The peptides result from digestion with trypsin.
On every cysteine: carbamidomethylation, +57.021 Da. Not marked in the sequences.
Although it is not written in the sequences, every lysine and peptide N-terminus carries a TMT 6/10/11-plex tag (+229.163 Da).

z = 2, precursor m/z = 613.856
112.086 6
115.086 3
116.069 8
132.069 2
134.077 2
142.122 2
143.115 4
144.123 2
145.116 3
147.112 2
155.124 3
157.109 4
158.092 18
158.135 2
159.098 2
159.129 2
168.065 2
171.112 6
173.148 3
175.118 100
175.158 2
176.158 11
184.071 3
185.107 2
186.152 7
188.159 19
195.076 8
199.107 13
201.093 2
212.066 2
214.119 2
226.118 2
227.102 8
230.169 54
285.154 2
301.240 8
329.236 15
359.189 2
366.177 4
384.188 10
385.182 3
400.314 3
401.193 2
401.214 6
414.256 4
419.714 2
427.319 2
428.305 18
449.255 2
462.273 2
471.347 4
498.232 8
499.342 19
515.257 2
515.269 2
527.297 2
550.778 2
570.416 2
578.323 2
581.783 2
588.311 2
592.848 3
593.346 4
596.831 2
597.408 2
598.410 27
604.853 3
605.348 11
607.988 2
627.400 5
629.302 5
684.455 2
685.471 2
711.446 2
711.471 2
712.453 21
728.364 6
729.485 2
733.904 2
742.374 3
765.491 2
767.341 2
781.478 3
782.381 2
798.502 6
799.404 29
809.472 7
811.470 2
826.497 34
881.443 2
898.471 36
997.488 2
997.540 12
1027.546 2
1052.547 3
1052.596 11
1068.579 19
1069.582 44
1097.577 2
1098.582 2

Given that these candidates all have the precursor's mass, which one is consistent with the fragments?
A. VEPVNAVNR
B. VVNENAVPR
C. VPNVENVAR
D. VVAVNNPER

VVAVNNPER (D).

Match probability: 0.99
Assigned peaks:
y1+	175.118
cleaved tag	230.169
y8+	898.471
b6+	826.497
y7+	799.404
b4+	598.410
b5+	712.453
b3+	499.342
y1-NH3+	158.092
b2+	428.305
b1+	329.236
int. PE-CO	199.107
b8+	1052.596
precursor-NH3++	605.348
y3-NH3+	384.188
int. PE	227.102
a1+	301.240
y4-NH3+	498.232
b6-NH3+	809.472
imm. R-NH3	112.086
a6+	798.502
int. VA	171.112
y3+	401.214
y6+	728.364
y5+	629.302
y1-H2O+	157.109
a3+	471.347
a2+	400.314
precursor-H2O++	604.853
y4+	515.257
int. AVN	285.154
a5+	684.455
a4+	570.416
int. VN	214.119
y8-NH3+	881.443
y7-NH3+	782.381